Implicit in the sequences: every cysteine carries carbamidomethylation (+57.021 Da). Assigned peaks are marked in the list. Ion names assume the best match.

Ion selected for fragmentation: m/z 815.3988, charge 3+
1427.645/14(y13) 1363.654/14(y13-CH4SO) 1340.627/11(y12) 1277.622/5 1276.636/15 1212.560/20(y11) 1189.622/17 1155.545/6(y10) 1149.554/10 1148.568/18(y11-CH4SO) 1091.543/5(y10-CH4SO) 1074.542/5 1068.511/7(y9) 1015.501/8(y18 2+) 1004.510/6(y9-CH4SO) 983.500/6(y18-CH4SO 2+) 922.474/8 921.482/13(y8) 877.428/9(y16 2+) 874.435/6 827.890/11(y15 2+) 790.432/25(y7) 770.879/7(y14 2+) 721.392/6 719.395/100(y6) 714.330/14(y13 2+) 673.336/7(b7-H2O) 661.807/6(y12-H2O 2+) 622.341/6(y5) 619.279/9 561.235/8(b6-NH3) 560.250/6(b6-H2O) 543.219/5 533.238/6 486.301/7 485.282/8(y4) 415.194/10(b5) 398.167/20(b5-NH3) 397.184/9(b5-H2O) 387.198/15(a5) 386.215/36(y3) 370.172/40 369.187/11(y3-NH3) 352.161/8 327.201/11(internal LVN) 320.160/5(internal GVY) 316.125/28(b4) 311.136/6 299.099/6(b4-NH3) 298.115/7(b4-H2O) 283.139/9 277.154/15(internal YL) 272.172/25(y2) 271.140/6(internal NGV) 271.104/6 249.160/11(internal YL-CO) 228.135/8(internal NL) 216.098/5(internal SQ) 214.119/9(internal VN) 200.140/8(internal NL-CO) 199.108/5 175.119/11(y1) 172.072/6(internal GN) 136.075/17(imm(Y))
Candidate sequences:
1. SGNGVYLVNLSQGSM(+15.99)MAPHVNPR (confidence 90%)
2. SGNGVYLVNLSQGSMM(+15.99)APHVNPR (confidence 10%)
Too few site-determining ions to place the modification firmly.
Error: +0.4 ppm; Bonds covered: 18 of 22; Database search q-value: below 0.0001; Neutral mass: 2443.175 Da; Residues whose order the peaks leave open: S1-G4, Y6-L7

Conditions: Taxonomy: Solanum lycopersicum. Sample details: strain: Micro-Tom; material: stamens from 10 mm floral buds. Protease for the digest: trypsin. The data come from Q Exactive.